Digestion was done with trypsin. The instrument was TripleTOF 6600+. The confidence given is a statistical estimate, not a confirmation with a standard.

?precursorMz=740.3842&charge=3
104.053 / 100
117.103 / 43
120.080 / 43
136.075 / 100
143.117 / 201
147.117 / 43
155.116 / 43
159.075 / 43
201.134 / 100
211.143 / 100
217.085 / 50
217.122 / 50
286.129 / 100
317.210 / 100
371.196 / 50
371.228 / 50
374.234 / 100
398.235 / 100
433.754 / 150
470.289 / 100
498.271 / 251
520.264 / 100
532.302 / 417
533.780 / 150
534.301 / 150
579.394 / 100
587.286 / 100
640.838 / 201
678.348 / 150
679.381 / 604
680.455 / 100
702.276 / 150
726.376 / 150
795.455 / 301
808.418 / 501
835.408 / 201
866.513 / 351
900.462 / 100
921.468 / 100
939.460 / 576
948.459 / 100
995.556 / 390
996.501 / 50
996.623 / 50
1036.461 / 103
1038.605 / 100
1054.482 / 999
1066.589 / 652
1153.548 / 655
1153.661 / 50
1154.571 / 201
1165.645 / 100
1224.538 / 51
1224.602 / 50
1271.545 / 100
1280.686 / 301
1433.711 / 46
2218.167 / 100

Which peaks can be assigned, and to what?
mz,ion
104.053,M immonium
120.080,F immonium
159.075,int. GT
211.143,int. IP
374.234,y4
398.235,b7++
433.754,b8++
498.271,b9++
532.302,y6
579.394,b5
640.838,b12++
679.381,y7
680.455,b6
808.418,y8
835.408,b15-H2O++
866.513,b8
921.468,y9-H2O
939.460,y9
995.556,b9
1036.461,y10-H2O
1054.482,y10
1066.589,b10
1153.548,y11
1165.645,b11
1224.602,y12
1280.686,b12

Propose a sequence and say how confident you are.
{"RIPIVTDAEAVDMEFGTGAVK": 0.99}